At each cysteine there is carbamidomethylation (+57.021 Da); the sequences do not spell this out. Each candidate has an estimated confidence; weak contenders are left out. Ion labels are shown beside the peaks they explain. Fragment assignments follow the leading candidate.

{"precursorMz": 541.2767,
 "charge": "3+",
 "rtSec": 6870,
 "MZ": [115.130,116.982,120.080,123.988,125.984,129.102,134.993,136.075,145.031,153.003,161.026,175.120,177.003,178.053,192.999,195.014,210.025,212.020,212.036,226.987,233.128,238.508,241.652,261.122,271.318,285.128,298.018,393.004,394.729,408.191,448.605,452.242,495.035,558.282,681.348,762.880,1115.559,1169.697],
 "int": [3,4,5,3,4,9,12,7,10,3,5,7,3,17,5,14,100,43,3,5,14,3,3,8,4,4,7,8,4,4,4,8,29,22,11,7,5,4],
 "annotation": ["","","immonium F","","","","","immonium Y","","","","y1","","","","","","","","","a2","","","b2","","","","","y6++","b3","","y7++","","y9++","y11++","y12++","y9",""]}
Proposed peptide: PYFVPDDTWGIRR (prob. 0.99)
Theoretical neutral mass: 1620.8049 Da | Precursor mass error: +2.1 ppm | Intensity explained: 25% | Peptide ends: one end was not made by the enzyme | Order taken from the database: P5-D6, T8-R12

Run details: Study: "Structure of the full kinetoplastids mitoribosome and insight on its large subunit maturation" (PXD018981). Species in the dataset: Leishmania tarentolae and Trypanosoma cruzi cruzi. Digest: trypsin. MS/MS acquired on Q Exactive.